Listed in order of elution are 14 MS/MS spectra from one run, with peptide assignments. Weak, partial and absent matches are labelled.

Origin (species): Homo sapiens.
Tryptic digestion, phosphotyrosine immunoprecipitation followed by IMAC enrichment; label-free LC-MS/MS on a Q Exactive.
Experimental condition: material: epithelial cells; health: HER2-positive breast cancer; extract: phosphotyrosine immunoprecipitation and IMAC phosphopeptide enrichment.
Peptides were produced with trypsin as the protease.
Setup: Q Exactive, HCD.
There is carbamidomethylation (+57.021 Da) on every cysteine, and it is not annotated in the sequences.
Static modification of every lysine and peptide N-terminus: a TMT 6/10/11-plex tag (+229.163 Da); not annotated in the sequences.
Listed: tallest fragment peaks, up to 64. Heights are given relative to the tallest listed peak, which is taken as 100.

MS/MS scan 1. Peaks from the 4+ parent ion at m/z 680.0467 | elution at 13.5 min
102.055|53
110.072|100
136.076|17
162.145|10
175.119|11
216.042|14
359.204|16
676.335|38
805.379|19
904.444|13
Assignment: TTEDEVHICHNQDGY[+79.9663]SYPSR
Estimated confidence: 50%
Runners-up: TTEDEVHICHNQDGYSY[+79.9663]PSR - 30%; TTEDEVHICHNQDGYS[+79.9663]YPSR - 10%
Localization is not certain.
Assigned peaks for the leading candidate: 102.055: E immonium | 110.072: H immonium | 136.076: Y immonium | 175.119: y1 | 216.042: Y(ph) immonium | 359.204: y3 | 676.335: b4 | 805.379: b5 | 904.444: b6

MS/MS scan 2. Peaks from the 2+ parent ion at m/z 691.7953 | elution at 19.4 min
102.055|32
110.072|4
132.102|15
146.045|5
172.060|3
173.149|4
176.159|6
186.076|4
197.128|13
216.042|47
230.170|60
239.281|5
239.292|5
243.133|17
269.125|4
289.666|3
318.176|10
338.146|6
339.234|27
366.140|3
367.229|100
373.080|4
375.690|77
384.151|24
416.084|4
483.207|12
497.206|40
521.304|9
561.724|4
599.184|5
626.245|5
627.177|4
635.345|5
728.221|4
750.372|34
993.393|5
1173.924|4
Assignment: HPGGGDY[+79.9663]EEL
Estimated confidence: 99%
Assigned peaks: 102.055: E immonium | 110.072: H immonium | 132.102: y1 | 216.042: Y(ph) immonium | 230.170: whole tag | 243.133: y2-H2O | 269.125: PGGG internal | 318.176: b5++ | 339.234: a1 | 367.229: b1 | 373.080: Y[+79.9663]E internal | 375.690: b6++ | 384.151: PGGGD internal | 416.084: GDY[+79.9663] internal | 497.206: b7++ | 521.304: b3 | 561.724: b8++ | 626.245: b9++ | 627.177: PGGGDY[+79.9663] internal | 635.345: b5 | 750.372: b6 | 993.393: b7

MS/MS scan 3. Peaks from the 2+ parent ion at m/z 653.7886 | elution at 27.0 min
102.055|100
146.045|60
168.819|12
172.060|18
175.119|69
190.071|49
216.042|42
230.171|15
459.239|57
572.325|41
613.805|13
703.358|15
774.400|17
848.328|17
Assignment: GGDLMAY[+79.9663]DR
Estimated confidence: 99%
Assigned peaks: 175.119: y1 | 216.042: Y(ph) immonium | 230.171: whole tag | 459.239: b3 | 572.325: b4 | 703.358: b5 | 774.400: b6 | 848.328: y6

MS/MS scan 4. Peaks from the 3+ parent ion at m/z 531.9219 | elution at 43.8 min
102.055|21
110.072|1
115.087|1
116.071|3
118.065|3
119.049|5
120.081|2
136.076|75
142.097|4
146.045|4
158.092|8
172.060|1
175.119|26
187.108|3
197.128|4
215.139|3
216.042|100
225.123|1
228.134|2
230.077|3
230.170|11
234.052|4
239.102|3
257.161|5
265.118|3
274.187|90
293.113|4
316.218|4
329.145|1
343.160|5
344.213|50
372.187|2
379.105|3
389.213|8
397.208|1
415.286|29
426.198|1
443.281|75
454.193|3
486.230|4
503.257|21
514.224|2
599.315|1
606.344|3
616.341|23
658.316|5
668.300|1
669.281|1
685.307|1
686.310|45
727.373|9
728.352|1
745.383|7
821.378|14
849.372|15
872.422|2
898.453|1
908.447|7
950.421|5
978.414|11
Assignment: NVY[+79.9663]YELNDVR
Estimated confidence: 99%
Assigned peaks: 102.055: E immonium | 136.076: Y immonium | 158.092: y1-NH3 | 175.119: y1 | 216.042: Y(ph) immonium | 228.134: LN internal | 230.077: ND internal | 230.170: whole tag | 257.161: y2-NH3 | 265.118: YE-CO internal | 274.187: y2 | 293.113: YE internal | 316.218: a1 | 329.145: NDV internal | 343.160: LND internal | 344.213: b1 | 372.187: y3-NH3 | 389.213: y3 | 415.286: a2 | 443.281: b2 | 486.230: y4-NH3 | 503.257: y4 | 599.315: y5-NH3 | 616.341: y5 | 658.316: a3 | 668.300: b3-H2O | 669.281: b3-NH3 | 686.310: b3 | 727.373: y6-H2O | 728.352: y6-NH3 | 745.383: y6 | 821.378: a4 | 849.372: b4 | 908.447: y7 | 950.421: a5 | 978.414: b5

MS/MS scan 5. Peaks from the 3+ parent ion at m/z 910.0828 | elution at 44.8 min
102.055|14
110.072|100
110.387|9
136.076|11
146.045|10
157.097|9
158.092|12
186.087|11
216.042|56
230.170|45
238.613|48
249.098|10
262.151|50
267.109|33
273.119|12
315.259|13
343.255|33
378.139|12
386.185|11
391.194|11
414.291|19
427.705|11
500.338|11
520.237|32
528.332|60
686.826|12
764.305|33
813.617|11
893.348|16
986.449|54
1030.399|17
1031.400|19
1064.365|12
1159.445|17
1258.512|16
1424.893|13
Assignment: LANY[+79.9663]TNLSQGVVEHEEDEESR
Estimated confidence: 98%
Assigned peaks: 102.055: E immonium | 110.072: H immonium | 136.076: Y immonium | 157.097: GV internal | 158.092: y1-NH3 | 186.087: AN internal | 216.042: Y(ph) immonium | 230.170: whole tag | 249.098: EH-H2O internal | 262.151: y2 | 267.109: EH internal | 273.119: SQG internal | 315.259: a1 | 343.255: b1 | 391.194: y3 | 414.291: b2 | 500.338: a3 | 520.237: y4 | 528.332: b3 | 764.305: y6 | 893.348: y7 | 986.449: b6 | 1030.399: y8 | 1031.400: y8 13C | 1159.445: y9 | 1258.512: y10

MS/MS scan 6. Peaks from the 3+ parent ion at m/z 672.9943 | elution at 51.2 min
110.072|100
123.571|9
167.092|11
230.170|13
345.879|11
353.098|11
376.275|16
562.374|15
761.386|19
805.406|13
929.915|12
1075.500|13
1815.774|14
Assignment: SLESDQEGHY[+79.9663]SVK
Estimated confidence: 90%
Assigned peaks: 110.072: H immonium | 230.170: whole tag | 376.275: y1 | 562.374: y3 | 761.386: b5 | 805.406: y4 | 1075.500: b8

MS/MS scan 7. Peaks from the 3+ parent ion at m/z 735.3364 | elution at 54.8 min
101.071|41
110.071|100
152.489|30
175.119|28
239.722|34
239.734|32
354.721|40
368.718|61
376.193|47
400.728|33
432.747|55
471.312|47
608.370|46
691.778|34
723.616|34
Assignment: LQHQQLYY[+79.9663]SQDDSNR
Estimated confidence: 50%
Runners-up: LQHQQLY[+79.9663]YSQDDSNR - 35%
Localization is not certain.
Assigned peaks for the leading candidate: 101.071: Q immonium | 110.071: H immonium | 175.119: y1 | 368.718: b4++ | 376.193: y3 | 432.747: b5++ | 471.312: b2 | 608.370: b3

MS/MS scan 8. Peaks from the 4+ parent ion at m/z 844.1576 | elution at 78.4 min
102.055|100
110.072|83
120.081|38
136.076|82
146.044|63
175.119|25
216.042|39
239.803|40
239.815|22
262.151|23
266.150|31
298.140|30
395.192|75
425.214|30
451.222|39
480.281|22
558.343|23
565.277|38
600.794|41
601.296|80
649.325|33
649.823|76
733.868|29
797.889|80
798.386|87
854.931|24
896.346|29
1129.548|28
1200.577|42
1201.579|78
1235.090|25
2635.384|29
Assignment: YGGQEHLDAPPAELLLAQTEDY[+79.9663]VEYSR
Estimated confidence: 85%
Assigned peaks: 102.055: E immonium | 110.072: H immonium | 136.076: Y immonium | 175.119: y1 | 216.042: Y(ph) immonium | 262.151: y2 | 266.150: APP internal | 298.140: PAE internal | 395.192: PPAE internal | 425.214: y3 | 451.222: b6++ | 565.277: b8++ | 600.794: b9++ | 649.325: b10++ | 797.889: b13++ | 798.386: b13++ 13C | 896.346: y6 | 1129.548: b8 | 1200.577: b9

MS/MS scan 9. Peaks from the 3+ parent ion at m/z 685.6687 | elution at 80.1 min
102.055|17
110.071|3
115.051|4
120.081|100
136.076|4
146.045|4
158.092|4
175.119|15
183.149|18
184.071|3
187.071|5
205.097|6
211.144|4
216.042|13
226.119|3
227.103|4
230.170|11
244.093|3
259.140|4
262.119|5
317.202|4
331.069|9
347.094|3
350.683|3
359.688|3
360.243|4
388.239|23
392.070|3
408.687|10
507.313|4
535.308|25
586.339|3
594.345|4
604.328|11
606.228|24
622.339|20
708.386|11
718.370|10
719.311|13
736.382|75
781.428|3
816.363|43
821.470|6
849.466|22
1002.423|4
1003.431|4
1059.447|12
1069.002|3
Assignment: SAFSNLFGGEPLSY[+79.9663]TR
Estimated confidence: 99%
Assigned peaks: 102.055: E immonium | 115.051: GG internal | 120.081: F immonium | 136.076: Y immonium | 158.092: y1-NH3 | 175.119: y1 | 183.149: PL-CO internal | 187.071: GE internal | 205.097: FG internal | 211.144: PL internal | 216.042: Y(ph) immonium | 227.103: EP internal | 230.170: whole tag | 244.093: GGE internal | 259.140: y2-NH3 | 262.119: FGG internal | 317.202: b1 | 331.069: SY[+79.9663] internal | 360.243: a2 | 388.239: b2 | 408.687: y6++ | 507.313: a3 | 535.308: b3 | 594.345: a4 | 604.328: b4-H2O | 606.228: y4 | 622.339: b4 | 708.386: a5 | 718.370: b5-H2O | 719.311: y5 | 736.382: b5 | 816.363: y6 | 821.470: a6 | 849.466: b6 | 1002.423: y8 | 1003.431: y8 13C | 1059.447: y9

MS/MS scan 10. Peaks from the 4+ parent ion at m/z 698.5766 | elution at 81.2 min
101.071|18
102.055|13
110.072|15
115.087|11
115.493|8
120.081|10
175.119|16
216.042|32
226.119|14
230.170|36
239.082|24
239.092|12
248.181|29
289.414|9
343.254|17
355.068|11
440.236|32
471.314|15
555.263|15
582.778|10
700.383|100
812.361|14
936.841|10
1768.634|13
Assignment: LQNDPQLEAEY[+79.9663]QQLQEDHQR
Estimated confidence: 90%
Assigned peaks: 101.071: Q immonium | 102.055: E immonium | 110.072: H immonium | 175.119: y1 | 216.042: Y(ph) immonium | 226.119: PQ internal | 230.170: whole tag | 343.254: b1 | 440.236: y3 | 471.314: b2 | 555.263: y4 | 582.778: y9-NH3++ | 700.383: b4 | 812.361: y6

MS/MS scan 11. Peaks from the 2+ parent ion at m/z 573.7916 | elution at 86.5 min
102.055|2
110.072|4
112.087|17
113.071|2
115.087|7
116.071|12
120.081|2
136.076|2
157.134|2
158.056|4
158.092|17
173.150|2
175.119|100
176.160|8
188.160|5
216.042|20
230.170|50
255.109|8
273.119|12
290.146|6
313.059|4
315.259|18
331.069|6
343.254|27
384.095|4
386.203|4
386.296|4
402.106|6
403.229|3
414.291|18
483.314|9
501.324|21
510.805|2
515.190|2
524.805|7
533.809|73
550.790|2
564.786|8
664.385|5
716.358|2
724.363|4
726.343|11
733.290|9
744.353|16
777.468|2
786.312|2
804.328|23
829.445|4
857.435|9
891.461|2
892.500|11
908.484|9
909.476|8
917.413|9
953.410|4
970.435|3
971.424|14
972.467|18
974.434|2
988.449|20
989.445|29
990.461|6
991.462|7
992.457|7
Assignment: LASY[+79.9663]LDR
Estimated confidence: 99%
Assigned peaks: 112.087: R-NH3 immonium | 136.076: Y immonium | 158.092: y1-NH3 | 175.119: y1 | 216.042: Y(ph) immonium | 230.170: whole tag | 273.119: y2-NH3 | 290.146: y2 | 313.059: SY[+79.9663]-H2O internal | 315.259: a1 | 331.069: SY[+79.9663] internal | 343.254: b1 | 384.095: ASY[+79.9663]-H2O internal | 386.203: y3-NH3 | 386.296: a2 | 402.106: ASY[+79.9663] internal | 403.229: y3 | 414.291: b2 | 483.314: b3-H2O | 501.324: b3 | 515.190: ASY[+79.9663]L internal | 524.805: parent-H3PO4++ | 564.786: parent-H2O++ | 716.358: a4 | 726.343: b4-H2O | 733.290: y5 | 744.353: b4 | 786.312: y6-H2O | 804.328: y6 | 829.445: a5 | 857.435: b5 | 972.467: b6

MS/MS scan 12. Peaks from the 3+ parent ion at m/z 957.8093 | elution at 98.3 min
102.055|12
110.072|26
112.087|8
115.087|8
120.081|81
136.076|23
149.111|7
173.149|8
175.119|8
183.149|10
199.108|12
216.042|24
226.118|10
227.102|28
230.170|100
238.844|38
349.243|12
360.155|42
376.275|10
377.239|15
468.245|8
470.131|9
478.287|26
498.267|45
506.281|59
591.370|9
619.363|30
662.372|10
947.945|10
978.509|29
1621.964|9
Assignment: FELPFDIPEEEARYWTY[+79.9663]K
Estimated confidence: 65%
Runners-up: FELPFDIPEEEARY[+79.9663]WTYK - 20%; FELPFDIPEEEARYWT[+79.9663]YK - 5%
Localization is not certain.
Assigned peaks for the leading candidate: 102.055: E immonium | 112.087: R-NH3 immonium | 120.081: F immonium | 136.076: Y immonium | 199.108: PE-CO internal | 216.042: Y(ph) immonium | 227.102: PE internal | 230.170: whole tag | 349.243: a1 | 360.155: PFD internal | 376.275: y1 | 377.239: b1 | 478.287: a2 | 506.281: b2 | 591.370: a3 | 619.363: b3 | 978.509: b6

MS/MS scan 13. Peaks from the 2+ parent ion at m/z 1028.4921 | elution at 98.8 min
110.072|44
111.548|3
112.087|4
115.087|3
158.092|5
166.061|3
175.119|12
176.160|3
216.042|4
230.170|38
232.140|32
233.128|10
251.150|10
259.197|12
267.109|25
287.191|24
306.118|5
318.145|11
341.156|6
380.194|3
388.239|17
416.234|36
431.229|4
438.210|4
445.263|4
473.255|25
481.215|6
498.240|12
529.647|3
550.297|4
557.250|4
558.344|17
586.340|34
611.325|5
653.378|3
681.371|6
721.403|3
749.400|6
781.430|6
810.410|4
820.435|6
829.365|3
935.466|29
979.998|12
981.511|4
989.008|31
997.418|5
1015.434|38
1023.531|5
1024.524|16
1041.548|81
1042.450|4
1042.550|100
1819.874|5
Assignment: GEGLY[+79.9663]ADPYGLLHEGR
Estimated confidence: 99%
Assigned peaks: 110.072: H immonium | 112.087: R-NH3 immonium | 158.092: y1-NH3 | 175.119: y1 | 216.042: Y(ph) immonium | 230.170: whole tag | 232.140: y2 | 251.150: LH internal | 259.197: a1 | 267.109: HE internal | 287.191: b1 | 318.145: PYG internal | 380.194: LHE internal | 388.239: a2 | 416.234: b2 | 431.229: PYGL internal | 445.263: a3 | 473.255: b3 | 481.215: y4-NH3 | 498.240: y4 | 558.344: a4 | 586.340: b4 | 611.325: y5 | 681.371: PYGLLH internal | 781.430: y7 | 829.365: b5 | 997.418: b7-H2O | 1015.434: b7 | 1023.531: y9-H2O | 1024.524: y9-NH3 | 1041.548: y9 | 1042.550: y9 13C

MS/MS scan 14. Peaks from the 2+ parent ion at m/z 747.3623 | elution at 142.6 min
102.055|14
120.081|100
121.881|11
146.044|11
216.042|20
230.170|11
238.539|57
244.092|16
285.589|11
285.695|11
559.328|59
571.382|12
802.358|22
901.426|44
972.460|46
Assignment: LTDY[+79.9663]VAFLEN
Estimated confidence: 90%
Assigned peaks: 102.055: E immonium | 120.081: F immonium | 216.042: Y(ph) immonium | 230.170: whole tag | 244.092: y2-H2O | 559.328: b3 | 802.358: b4 | 901.426: b5 | 972.460: b6